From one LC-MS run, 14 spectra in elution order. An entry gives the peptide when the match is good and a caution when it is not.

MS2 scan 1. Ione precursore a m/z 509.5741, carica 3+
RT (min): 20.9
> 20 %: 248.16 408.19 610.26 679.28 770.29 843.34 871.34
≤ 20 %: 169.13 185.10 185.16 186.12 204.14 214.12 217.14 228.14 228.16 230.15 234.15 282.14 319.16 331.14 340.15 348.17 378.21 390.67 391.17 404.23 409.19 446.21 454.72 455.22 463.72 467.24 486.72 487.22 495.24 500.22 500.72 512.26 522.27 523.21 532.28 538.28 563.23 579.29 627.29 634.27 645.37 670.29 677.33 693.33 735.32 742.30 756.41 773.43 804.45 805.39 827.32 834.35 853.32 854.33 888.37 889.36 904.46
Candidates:
  HVGDLGNVTADEN[+0.9840]GK (very likely)
Bond coverage: 9 of 14
Identified fragments: y_2-H2O = 186.12; y_2 = 204.14; y_3 = 319.16; b_4-H2O = 391.17; b_4 = 409.19; b_5 = 522.27; y_5 = 563.23; b_6 = 579.29; y_6 = 634.27; b_7 = 693.33; y_7 = 735.32

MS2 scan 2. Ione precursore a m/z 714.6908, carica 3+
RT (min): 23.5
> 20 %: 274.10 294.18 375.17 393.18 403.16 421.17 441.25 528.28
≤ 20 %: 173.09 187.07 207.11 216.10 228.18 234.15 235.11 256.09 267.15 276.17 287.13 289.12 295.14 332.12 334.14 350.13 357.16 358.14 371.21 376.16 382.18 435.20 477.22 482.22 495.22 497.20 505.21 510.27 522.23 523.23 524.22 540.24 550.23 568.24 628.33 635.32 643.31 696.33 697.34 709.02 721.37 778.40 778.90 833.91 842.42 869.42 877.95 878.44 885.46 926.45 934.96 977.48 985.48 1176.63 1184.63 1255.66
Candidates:
  TATNAQNWANK[+57.0215]C[+57.0215]LLQHSK (toss-up)
Identified fragments: b_2 = 173.09; y_2 = 234.15; y_3 = 371.21; y_10^2+ = 628.33; precursor-NH3^3+ = 709.02; y_11^2+ = 721.37; y_12^2+ = 778.40; y_13-NH3^2+ = 833.91; y_13^2+ = 842.42; y_14-NH3^2+ = 869.42; y_14^2+ = 877.95; y_14^2+ 13C = 878.44; y_7 = 885.46; y_15-NH3^2+ = 926.45; y_15^2+ = 934.96; y_16^2+ = 985.48; y_9 = 1184.63; y_10 = 1255.66

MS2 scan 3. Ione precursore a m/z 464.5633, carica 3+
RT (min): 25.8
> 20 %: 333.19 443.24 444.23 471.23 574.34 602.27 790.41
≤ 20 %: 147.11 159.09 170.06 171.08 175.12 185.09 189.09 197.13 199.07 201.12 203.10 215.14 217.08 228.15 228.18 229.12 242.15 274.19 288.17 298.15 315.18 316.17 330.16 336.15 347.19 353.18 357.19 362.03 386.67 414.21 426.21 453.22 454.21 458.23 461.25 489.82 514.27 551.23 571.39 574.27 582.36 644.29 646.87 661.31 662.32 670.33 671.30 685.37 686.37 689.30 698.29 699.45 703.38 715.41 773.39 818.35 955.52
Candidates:
  REAGGMSELQWK (near certain)
Bond coverage: 9 of 11
Identified fragments: y_1 = 147.11; imm. W = 159.09; internal SE-CO = 189.09; internal SE-H2O = 199.07; internal SE = 217.08; internal LQ = 242.15; y_2-H2O = 315.18; y_2-NH3 = 316.17; internal SEL = 330.16; y_2 = 333.19; b_7-H2O^2+ = 336.15; b_3 = 357.19; b_4 = 414.21; y_3-H2O = 443.24; y_3-NH3 = 444.23; b_5-H2O = 453.22; internal SELQ = 458.23; y_3 = 461.25; b_5 = 471.23; a_6 = 574.27; y_4 = 574.34; b_6 = 602.27; a_7 = 661.31; b_7-H2O = 671.30; y_5-H2O = 685.37; b_7 = 689.30; y_5 = 703.38; y_6-NH3 = 773.39; y_6 = 790.41; b_8 = 818.35

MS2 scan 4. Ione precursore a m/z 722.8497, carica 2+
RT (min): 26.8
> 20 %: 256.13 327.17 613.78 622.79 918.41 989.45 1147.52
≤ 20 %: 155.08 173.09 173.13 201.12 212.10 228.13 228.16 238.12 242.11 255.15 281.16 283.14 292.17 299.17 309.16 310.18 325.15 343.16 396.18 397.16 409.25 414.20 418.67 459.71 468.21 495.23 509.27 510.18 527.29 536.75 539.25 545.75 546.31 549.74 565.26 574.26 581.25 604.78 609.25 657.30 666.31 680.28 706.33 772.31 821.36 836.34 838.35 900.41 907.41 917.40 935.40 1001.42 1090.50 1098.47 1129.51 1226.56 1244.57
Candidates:
  LSPGTAPDC[+57.0215]HVYK (near certain)
Bond coverage: 11 of 12
Identified fragments: internal PG = 155.08; internal TA = 173.09; a_2 = 173.13; b_2 = 201.12; internal PGT-H2O = 238.12; internal SPG = 242.11; internal PGT = 256.13; y_2-H2O = 292.17; y_2 = 310.18; internal PGTA = 327.17; internal SPGT = 343.16; internal C[+57.0215]HV = 397.16; y_3 = 409.25; y_7^2+ = 459.71; y_8^2+ = 495.23; b_6-H2O = 509.27; internal PDC[+57.0215]H = 510.18; b_6 = 527.29; y_9-H2O^2+ = 536.75; internal PGTAPD = 539.25; y_9^2+ = 545.75; y_4 = 546.31; y_10-H2O^2+ = 565.26; y_10^2+ = 574.26; internal PDC[+57.0215]HV = 609.25; y_11-H2O^2+ = 613.78; y_11^2+ = 622.79; y_12-H2O^2+ = 657.30; y_12^2+ = 666.31; y_5 = 706.33; internal PDC[+57.0215]HVY = 772.31; y_6 = 821.36; y_7-H2O = 900.41; y_7 = 918.41; y_8 = 989.45; y_9 = 1090.50; y_10-H2O = 1129.51; y_10 = 1147.52; y_11-H2O = 1226.56; y_11 = 1244.57

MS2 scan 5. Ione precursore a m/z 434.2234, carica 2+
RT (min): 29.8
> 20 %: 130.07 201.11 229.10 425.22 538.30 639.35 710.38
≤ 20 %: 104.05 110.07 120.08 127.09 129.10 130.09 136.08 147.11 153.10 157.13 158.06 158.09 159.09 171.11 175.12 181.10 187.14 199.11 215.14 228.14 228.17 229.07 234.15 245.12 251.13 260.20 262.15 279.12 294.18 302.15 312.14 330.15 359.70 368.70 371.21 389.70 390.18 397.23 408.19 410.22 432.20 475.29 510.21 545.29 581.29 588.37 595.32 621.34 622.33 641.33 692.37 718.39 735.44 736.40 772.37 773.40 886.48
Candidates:
  [+26.0157]-MATLYSR (very likely)
Bond coverage: 6 of 6
Identified fragments: imm. M = 104.05; a_1 = 130.07; imm. Y = 136.08; b_1 = 158.06; y_1-NH3 = 158.09; y_1 = 175.12; internal TL-CO = 187.14; a_2 = 201.11; internal TL = 215.14; b_2 = 229.10; y_2-NH3 = 245.12; y_2 = 262.15; a_3 = 302.15; b_3-H2O = 312.14; b_3 = 330.15; y_3-NH3 = 408.19; y_3 = 425.22; y_4 = 538.30; y_5-H2O = 621.34; y_5 = 639.35; y_6-H2O = 692.37; y_6 = 710.38

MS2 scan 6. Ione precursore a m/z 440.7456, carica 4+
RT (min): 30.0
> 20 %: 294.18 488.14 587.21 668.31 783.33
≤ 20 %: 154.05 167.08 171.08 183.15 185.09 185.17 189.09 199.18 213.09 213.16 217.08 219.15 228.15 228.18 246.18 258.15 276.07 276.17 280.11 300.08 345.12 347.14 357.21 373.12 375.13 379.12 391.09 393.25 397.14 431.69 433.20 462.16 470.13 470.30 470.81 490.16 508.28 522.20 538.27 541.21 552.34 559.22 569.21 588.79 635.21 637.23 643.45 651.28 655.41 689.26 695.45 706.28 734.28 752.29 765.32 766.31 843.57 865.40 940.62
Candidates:
  IVSGIITPIHEHWEK as its M+1 isotope (likely)
Identified fragments: a_2 = 185.17; b_2 = 213.16; y_2-H2O = 258.15; b_4 = 357.21; y_6^2+ = 433.20; b_5 = 470.30; y_8^2+ = 538.27; y_9^2+ = 588.79; y_6 = 865.40

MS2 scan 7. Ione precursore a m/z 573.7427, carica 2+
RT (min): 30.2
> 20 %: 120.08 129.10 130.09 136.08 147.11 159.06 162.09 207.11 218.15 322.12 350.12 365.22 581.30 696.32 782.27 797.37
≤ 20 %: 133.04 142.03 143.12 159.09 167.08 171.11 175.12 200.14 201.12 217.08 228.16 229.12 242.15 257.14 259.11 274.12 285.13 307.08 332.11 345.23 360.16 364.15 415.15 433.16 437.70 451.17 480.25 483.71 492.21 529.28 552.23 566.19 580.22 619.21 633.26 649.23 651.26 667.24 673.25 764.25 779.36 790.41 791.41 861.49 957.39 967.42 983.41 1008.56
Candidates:
  [+26.0157]-YC[+57.0215]TDTDFAK (very likely)
Bond coverage: 7 of 8
Identified fragments: imm. F = 120.08; y_1-H2O = 129.10; y_1-NH3 = 130.09; imm. C(cam) = 133.04; imm. Y = 136.08; y_1 = 147.11; a_1 = 162.09; y_2-H2O = 200.14; y_2-NH3 = 201.12; internal TD = 217.08; y_2 = 218.15; a_2 = 322.12; b_2-H2O = 332.11; b_2 = 350.12; internal TDF = 364.15; y_3 = 365.22; b_3-H2O = 433.16; b_3 = 451.17; y_4 = 480.25; b_4 = 566.19; y_5 = 581.30; b_5-H2O = 649.23; b_5 = 667.24; y_6 = 696.32; b_6-H2O = 764.25; y_7-H2O = 779.36; b_6 = 782.27; y_7 = 797.37

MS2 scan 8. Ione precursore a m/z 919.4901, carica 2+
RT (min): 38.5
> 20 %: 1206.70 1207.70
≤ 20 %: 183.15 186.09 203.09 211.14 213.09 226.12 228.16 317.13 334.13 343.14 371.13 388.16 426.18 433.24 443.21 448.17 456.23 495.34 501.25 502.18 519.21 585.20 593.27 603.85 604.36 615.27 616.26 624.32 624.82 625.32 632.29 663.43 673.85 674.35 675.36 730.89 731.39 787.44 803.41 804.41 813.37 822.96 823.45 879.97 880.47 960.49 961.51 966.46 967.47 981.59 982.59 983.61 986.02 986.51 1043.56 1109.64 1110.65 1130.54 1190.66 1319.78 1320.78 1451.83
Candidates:
  ANMAMIPGAPIQGQLVAR (very likely)
Bond coverage: 7 of 17
Identified fragments: b_2 = 186.09; internal PGA = 226.12; b_3 = 317.13; internal MAM = 334.13; b_4 = 388.16; internal NMAM = 448.17; b_5-NH3 = 502.18; b_5 = 519.21; y_12^2+ = 603.85; b_6-NH3 = 615.27; b_6 = 632.29; y_9 = 981.59; y_9 13C = 982.59; y_11 = 1109.64; y_11 13C = 1110.65; y_12 = 1206.70; y_13 = 1319.78

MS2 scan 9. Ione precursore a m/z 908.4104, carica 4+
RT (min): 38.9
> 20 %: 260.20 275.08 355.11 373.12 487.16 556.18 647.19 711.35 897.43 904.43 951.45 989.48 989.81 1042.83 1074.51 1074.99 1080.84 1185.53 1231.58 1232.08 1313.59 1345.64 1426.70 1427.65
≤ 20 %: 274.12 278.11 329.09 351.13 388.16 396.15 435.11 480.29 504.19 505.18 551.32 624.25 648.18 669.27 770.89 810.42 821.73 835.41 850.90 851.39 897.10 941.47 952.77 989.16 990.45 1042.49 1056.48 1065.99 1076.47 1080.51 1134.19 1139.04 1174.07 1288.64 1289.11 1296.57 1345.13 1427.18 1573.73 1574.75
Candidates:
  ETC[+57.0215]NC[+57.0215]LYNIDAKPNEPHFIQEDMVC[+57.0215]AGYLK as its M+1 isotope (very likely)
  ETC[+57.0215]NC[+57.0215]LYNIDAKPN[+0.9840]EPHFIQEDMVC[+57.0215]AGYLK (long shot)
A deamidated peptide is hard to tell from a heavier isotope of the unmodified one.
Bond coverage: 19 of 29
Identified fragments for the leading candidate: y_2 = 260.20; internal C[+57.0215]L = 274.12; internal C[+57.0215]N = 275.08; internal YN = 278.11; b_3-H2O = 373.12; internal C[+57.0215]NC[+57.0215] = 435.11; y_4 = 480.29; b_4-H2O = 487.16; b_4 = 505.18; y_5 = 551.32; b_5-H2O = 647.19; b_5-NH3 = 648.18; y_6 = 711.35; y_7 = 810.42; y_23^3+ = 897.10; y_23^3+ 13C = 897.43; y_15^2+ = 904.43; y_8 = 941.47; y_24^3+ = 951.45; y_25^3+ = 989.16; y_25^3+ 13C = 989.48; y_26^3+ = 1042.49; y_26^3+ 13C = 1042.83; y_9 = 1056.48; y_18-NH3^2+ = 1065.99; y_18^2+ = 1074.51; y_27^3+ = 1080.51; y_27^3+ 13C = 1080.84; y_20^2+ = 1174.07; y_10 = 1185.53; y_21^2+ = 1231.58; y_21^2+ 13C = 1232.08; y_11-NH3 = 1296.57; y_11 = 1313.59; y_23^2+ = 1345.13; y_23^2+ 13C = 1345.64; y_13 = 1573.73; y_13 13C = 1574.75

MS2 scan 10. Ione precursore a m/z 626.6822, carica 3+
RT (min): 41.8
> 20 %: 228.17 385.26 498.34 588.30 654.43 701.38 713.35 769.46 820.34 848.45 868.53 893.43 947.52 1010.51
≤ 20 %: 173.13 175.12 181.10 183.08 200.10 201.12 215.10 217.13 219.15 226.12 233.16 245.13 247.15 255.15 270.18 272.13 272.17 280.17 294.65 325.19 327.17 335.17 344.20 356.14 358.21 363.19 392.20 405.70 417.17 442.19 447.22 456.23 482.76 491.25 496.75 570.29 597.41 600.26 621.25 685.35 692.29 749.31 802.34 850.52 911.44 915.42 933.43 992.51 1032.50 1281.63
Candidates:
  ESHPFLPTVVDGVLLPR as its M+2 isotope (near certain)
Bond coverage: 8 of 16
Identified fragments: y_1 = 175.12; y_2-NH3 = 255.15; internal GVL = 270.18; internal VDG = 272.13; y_2 = 272.17; internal PFL = 358.21; y_3 = 385.26; y_4 = 498.34; y_5 = 597.41; y_6 = 654.43; y_7 = 769.46; y_8-H2O = 850.52; y_8 = 868.53

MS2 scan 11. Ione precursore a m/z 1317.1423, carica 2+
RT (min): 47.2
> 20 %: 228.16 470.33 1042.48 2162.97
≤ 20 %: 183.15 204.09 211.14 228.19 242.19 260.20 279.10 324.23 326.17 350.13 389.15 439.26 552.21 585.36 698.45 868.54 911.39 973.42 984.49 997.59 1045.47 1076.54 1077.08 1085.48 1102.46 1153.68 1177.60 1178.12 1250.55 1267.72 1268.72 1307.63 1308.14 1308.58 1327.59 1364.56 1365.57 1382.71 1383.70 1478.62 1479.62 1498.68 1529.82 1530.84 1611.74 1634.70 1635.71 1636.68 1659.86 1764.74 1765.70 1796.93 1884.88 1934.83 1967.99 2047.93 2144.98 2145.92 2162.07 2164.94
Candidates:
  YDAMALGNHEFDN[+0.9840]GVEGLIDPLLK as its M+1 isotope (very likely)
Bond coverage: 16 of 23
Identified fragments: internal PL-CO = 183.15; internal PL = 211.14; y_2-H2O = 242.19; y_2 = 260.20; b_2 = 279.10; internal PLL = 324.23; internal IDP = 326.17; b_3 = 350.13; internal DAMA = 389.15; internal LIDP = 439.26; y_4 = 470.33; b_5 = 552.21; y_5 = 585.36; y_6 = 698.45; y_8 = 868.54; b_9 = 973.42; y_18^2+ = 984.49; y_9 = 997.59; y_20^2+ = 1076.54; b_10 = 1102.46; y_11 = 1153.68; y_22^2+ = 1177.60; y_12 = 1268.72; precursor-H2O^2+ = 1307.63; precursor-NH3^2+ = 1308.14; b_12 = 1364.56; b_12 13C = 1365.57; b_15 = 1635.71; y_15 = 1659.86; b_16 = 1764.74; y_16 = 1796.93; b_18 = 1934.83; y_18 = 1967.99; b_19 = 2047.93; b_20-NH3 = 2145.92; b_20 = 2162.97

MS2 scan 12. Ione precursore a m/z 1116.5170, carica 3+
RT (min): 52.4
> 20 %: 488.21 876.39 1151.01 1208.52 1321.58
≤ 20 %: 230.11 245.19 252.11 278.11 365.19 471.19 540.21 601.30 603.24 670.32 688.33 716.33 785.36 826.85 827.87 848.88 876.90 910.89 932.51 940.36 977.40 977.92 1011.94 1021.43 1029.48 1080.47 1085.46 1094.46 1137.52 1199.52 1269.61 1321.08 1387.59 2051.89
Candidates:
  HNLSEDEDTAQFHQVSDSFLDPQFDLSLL (very likely)
Bond coverage: 11 of 28
Identified fragments: y_2 = 245.19; b_2 = 252.11; b_3 = 365.19; internal DPQF = 488.21; internal PQFDL = 601.30; internal PQFDLS = 688.33; b_14^2+ = 826.85; b_15^2+ = 876.39; b_16-H2O^2+ = 910.89; y_8 = 932.51; b_8 = 940.36; b_19-H2O^2+ = 1085.46; b_19^2+ = 1094.46; b_20^2+ = 1151.01; b_21-H2O^2+ = 1199.52; b_21^2+ = 1208.52; b_23^2+ = 1321.08; b_23^2+ 13C = 1321.58; b_12 = 1387.59

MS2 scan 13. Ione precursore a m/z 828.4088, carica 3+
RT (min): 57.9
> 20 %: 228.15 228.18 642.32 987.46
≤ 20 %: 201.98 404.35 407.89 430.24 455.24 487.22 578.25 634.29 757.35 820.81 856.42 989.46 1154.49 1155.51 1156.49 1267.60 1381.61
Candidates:
  FPWAM[+15.9949]EGATYILVMVDPDAPSR as its M+1 isotope (long shot)
  FPWAMEGATYILVM[+15.9949]VDPDAPSR as its M+1 isotope (long shot)
  FPW[+15.9949]AMEGATYILVMVDPDAPSR as its M+1 isotope (long shot)
The fragments leave the site open.
Identified fragments for the leading candidate: y_4 = 430.24; y_6 = 642.32; y_7 = 757.35; y_8 = 856.42; y_9 = 987.46

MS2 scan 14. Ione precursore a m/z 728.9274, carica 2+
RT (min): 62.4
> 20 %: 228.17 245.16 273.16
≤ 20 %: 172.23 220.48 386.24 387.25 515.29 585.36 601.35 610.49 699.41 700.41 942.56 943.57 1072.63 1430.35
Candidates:
  [+26.0157]-VFLEPLFLEVPK (toss-up)
Identified fragments: a_2 = 245.16; b_2 = 273.16; b_3 = 386.24; b_4 = 515.29; y_5 = 585.36; y_8 = 942.56

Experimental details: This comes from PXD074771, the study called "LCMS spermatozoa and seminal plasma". Derived from Equus caballus. Paired proteomic comparison of seminal plasma and spermatozoa fractions obtained from the same ejaculates of adult stallions. The aim is to compare abundance-based functional specialization between the two semen compartments. Protease: trypsin. These are HCD spectra acquired on Q Exactive HF.